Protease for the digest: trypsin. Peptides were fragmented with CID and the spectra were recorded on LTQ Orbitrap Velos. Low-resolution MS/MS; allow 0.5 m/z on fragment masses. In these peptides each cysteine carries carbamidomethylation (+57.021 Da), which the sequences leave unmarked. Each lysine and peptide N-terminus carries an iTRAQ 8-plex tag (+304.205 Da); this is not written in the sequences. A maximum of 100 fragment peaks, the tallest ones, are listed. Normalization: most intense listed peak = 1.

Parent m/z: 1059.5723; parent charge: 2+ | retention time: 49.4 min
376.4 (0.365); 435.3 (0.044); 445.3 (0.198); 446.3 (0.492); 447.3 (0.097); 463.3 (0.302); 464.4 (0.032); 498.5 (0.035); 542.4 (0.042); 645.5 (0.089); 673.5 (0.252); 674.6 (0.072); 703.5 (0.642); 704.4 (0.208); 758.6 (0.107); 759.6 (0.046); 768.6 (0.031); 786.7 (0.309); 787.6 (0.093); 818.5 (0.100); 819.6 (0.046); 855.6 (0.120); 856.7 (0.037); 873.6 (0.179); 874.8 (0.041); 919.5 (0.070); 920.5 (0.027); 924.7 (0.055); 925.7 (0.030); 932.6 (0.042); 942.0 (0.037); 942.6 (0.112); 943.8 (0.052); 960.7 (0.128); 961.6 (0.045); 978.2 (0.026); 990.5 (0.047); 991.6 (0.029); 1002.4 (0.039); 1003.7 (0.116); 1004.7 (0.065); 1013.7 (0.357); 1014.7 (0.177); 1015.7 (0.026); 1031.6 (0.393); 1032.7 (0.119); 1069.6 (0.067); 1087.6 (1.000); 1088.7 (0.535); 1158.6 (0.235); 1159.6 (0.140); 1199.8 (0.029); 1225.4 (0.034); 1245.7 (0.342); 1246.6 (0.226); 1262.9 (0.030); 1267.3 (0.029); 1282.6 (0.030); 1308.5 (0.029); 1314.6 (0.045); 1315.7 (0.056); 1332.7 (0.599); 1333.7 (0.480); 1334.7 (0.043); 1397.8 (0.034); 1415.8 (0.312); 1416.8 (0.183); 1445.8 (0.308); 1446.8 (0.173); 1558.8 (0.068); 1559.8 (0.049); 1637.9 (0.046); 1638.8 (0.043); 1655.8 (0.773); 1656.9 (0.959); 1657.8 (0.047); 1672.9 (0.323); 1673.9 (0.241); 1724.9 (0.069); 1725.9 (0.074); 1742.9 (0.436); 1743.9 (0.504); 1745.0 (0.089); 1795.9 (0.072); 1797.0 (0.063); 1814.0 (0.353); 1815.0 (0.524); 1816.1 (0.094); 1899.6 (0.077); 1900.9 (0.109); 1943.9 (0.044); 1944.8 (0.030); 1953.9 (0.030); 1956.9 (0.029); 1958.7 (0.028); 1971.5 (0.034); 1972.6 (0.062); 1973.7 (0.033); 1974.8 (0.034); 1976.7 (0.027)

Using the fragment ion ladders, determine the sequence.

The precursor at m/z 1059.5723, charge 2+, has a neutral mass of 2117.130 Da.

y series | from C-terminus | start H2O + H+ (19.018):
y? 446.3: +427.3 = a gap, left open
y? 703.5: +257.2 = a gap consistent with A + W, or C(+57.02) + P, or E + Q, or R + T
y? 818.5: +115.0 = D
y? 919.5: +101.0 = T
y? 990.5: +71.0 = A
y? 1087.6: +97.1 = P
y? 1158.6: +71.0 = A
y? 1245.7: +87.1 = S
y? 1332.7: +87.0 = S
y? 1445.8: +113.1 = L/I
y? 1558.8: +113.0 = L/I
y? 1655.8: +97.0 = P
y? 1742.9: +87.1 = S
Gap from the last y ion to MH+: 375.2 = A with the terminal +304.21

From a start of one proton (1.007), the b ions read from the N-terminal end:
b1 376.4: +375.4 = A with the terminal +304.21
b2 463.3: +86.9 = S
b4 673.5: +210.2 = a gap consistent with L/I + P
b5 786.7: +113.2 = L/I
b6 873.6: +86.9 = S
b7 960.7: +87.1 = S
b8 1031.6: +70.9 = A
b10 1199.8: +168.2 = a gap consistent with A + P
b12 1415.8: +216.0 = a gap consistent with D + T, or E + S
b? 1672.9: +257.1 = a gap consistent with A + W, or C(+57.02) + P, or E + Q, or R + T
Difference between MH+ less water and the last b ion: 427.2 = a gap, left open

Reading, N- to C-terminus: ASPLLSSAPATD{257.1}{427.3} (unresolved stretches are given as masses). I and L are not distinguished.

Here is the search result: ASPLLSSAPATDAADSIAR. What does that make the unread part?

257.1 Da is AAD, whose residues add up to 257.101.
427.3 Da is SIAR, whose residues add up to 427.254.
Calculated mass 2117.127 Da; observed 2117.130 Da.

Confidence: 99%
Peak assignments: 446.3 (y(4)); 703.5 (y(7)); 818.5 (y(8)); 919.5 (y(9)); 990.5 (y(10)); 1087.6 (y(11)); 1158.6 (y(12)); 1245.7 (y(13)); 1332.7 (y(14)); 1445.8 (y(15)); 1558.8 (y(16)); 1655.8 (y(17)); 1742.9 (y(18)); 376.4 (b(1)); 463.3 (b(2)); 673.5 (b(4)); 786.7 (b(5)); 873.6 (b(6)); 960.7 (b(7)); 1031.6 (b(8)); 1199.8 (b(10)); 1415.8 (b(12)); 1672.9 (b(15)); 1069.6 (y(11)-H2O); 1314.6 (y(14)-H2O); 1315.7 (y(14)-NH3); 1637.9 (y(17)-H2O); 1724.9 (y(18)-H2O); 445.3 (b(2)-H2O); 542.4 (b(3)-H2O); 768.6 (b(5)-H2O); 855.6 (b(6)-H2O); 942.6 (b(7)-H2O); 1013.7 (b(8)-H2O); 1397.8 (b(12)-H2O); 435.3 (a(2)); 645.5 (a(4)); 758.6 (a(5)); 932.6 (a(7)); 1003.7 (a(8)); 447.3 (y(4) isotope); 464.4 (b(2) isotope); 674.6 (b(4) isotope); 704.4 (y(7) isotope); 787.6 (b(5) isotope); 819.6 (y(8) isotope); 856.7 (b(6)-H2O isotope); 920.5 (y(9) isotope); 943.8 (b(7)-H2O isotope); 961.6 (b(7) isotope); 991.6 (y(10) isotope); 1014.7 (b(8)-H2O isotope); 1032.7 (b(8) isotope); 1088.7 (y(11) isotope); 1159.6 (y(12) isotope); 1246.6 (y(13) isotope); 1333.7 (y(14) isotope); 1416.8 (b(12) isotope); 1446.8 (y(15) isotope); 1559.8 (y(16) isotope); 1656.9 (y(17) isotope); 1673.9 (b(15) isotope); 1743.9 (y(18) isotope)